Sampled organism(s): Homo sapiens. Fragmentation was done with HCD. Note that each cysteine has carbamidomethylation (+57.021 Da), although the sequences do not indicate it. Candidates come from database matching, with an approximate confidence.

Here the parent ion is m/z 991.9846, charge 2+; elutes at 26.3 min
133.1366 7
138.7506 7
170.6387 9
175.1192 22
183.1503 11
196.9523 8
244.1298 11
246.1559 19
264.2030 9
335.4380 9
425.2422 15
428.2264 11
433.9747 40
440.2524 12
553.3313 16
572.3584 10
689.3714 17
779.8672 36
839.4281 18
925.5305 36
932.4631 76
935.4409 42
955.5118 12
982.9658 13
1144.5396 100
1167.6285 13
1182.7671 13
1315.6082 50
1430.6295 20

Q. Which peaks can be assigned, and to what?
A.
175.12 → y1 +R
689.37 → y5
932.46 → y7 +NE
1144.54 → y9 +PD
1315.61 → y11 +GN
1430.63 → y12 +D
935.44 → y16++
425.24 → b4
553.33 → b5 +K
839.43 → b8 +DGN
779.87 → b14++
183.15 → a2
982.97 → p-H2O++
244.13 → internal DK
440.25 → internal PVDK

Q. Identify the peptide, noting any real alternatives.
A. LPVDKDGNPDNETYLHR (very high)

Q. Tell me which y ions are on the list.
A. y1, y5, y7, y9, y11, y12 and y16.

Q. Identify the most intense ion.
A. The peak at m/z 1144.5396 comes from y9, that is, the last 9 residues (PDNETYLHR), charge 1+.

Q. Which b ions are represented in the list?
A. b4, b5, b8 and b14.

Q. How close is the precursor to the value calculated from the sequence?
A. The theoretical value, m/z 991.9820, yields a relative error of +2.7 ppm.